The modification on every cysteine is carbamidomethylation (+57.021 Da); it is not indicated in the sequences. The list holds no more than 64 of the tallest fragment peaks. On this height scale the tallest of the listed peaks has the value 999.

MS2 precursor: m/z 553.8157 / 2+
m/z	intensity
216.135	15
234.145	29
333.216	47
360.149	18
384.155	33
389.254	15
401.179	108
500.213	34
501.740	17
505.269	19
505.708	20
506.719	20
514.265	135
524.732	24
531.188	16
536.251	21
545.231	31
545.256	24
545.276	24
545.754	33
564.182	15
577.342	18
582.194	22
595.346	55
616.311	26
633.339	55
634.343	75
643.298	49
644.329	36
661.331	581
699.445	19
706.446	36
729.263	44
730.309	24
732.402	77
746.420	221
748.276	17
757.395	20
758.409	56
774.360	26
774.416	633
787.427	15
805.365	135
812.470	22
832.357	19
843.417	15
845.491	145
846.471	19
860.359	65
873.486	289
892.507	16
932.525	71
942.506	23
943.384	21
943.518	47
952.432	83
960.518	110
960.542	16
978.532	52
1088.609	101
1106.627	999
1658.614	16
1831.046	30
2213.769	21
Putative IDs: {"REDIFIVSK": "99%"}
Explained intensity: 69%; Backbone bonds with an ion: 6 of 8; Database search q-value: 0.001; Measured neutral mass: 1105.617 Da
Interpreted peaks: 216.14 -> y(2)-H2O | 234.15 -> y(2) | 333.22 -> y(3) | 384.16 -> b(3)-NH3 | 401.18 -> b(3) | 514.27 -> b(4) | 633.34 -> a(5) | 661.33 -> b(5) | 706.45 -> y(6) | 746.42 -> a(6) | 757.40 -> b(6)-NH3 | 774.42 -> b(6) | 845.49 -> a(7) | 873.49 -> b(7) | 932.53 -> a(8) | 942.51 -> b(8)-H2O | 960.52 -> b(8) | 1106.63 -> prec

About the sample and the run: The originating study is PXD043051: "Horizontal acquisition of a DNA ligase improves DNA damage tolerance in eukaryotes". The sample analysed here came from Adineta vaga. Experimental condition: material: whole animal soluble protein extract. Protease: trypsin. Data were collected on timsTOF Pro.